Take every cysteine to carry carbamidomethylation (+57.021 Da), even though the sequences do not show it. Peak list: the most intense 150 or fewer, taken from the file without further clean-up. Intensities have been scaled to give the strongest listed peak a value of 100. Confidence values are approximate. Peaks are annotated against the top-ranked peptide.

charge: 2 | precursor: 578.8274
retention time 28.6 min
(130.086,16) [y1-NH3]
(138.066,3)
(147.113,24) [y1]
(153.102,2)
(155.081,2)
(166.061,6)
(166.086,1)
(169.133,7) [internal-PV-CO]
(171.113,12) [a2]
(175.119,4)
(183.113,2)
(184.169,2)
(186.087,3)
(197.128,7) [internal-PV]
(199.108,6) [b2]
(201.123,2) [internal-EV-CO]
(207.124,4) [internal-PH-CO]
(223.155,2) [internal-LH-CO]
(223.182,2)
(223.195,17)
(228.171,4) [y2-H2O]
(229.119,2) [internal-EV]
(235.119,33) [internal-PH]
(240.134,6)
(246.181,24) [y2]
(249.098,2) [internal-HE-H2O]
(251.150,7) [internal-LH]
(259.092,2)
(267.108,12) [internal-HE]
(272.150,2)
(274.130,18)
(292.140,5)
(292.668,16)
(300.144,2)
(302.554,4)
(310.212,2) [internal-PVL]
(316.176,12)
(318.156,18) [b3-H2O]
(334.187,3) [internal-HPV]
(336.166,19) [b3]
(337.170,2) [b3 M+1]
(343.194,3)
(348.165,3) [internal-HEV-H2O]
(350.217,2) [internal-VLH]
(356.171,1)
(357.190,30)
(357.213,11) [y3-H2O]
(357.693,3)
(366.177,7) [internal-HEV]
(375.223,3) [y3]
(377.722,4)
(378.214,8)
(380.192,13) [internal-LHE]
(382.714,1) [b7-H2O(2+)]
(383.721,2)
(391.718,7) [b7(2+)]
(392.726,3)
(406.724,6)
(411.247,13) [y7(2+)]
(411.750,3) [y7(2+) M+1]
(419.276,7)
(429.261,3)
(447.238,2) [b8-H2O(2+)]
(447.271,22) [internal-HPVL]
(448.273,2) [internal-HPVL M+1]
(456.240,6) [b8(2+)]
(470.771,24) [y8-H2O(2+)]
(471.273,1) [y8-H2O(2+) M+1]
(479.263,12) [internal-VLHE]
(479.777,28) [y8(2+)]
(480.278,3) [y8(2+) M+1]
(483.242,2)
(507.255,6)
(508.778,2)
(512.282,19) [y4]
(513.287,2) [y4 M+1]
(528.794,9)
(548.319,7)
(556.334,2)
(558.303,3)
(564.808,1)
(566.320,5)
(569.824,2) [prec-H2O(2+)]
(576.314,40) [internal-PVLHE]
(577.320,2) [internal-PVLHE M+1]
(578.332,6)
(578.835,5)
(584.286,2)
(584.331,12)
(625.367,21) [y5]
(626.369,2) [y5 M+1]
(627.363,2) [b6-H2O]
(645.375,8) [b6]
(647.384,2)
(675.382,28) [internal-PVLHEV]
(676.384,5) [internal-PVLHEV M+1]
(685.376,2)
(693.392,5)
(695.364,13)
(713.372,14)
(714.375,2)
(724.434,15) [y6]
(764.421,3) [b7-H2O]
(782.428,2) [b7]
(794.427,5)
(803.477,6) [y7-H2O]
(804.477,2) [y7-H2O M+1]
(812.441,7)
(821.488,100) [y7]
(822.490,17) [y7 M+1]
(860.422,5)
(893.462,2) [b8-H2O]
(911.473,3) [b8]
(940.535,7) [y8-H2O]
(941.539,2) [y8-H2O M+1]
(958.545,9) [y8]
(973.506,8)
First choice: TPHPVLHEVK
Conf.: firm
Modifications: none
Formula: C53H85N15O14
Calculated monoisotopic mass: 1155.6400 Da
Precursor mass error: +0.2 ppm
Intensity explained: 69%
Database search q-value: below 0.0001
Protein's organism: Cajanus cajan
Observed mass: 1155.640 Da
Order taken from the database: T1-P2

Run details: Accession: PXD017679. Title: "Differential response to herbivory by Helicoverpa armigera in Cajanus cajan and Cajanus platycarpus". organism=Cajanus cajan. Sample conditions: material: leaf. The enzyme used for digestion was trypsin. Spectra from Q Exactive HF.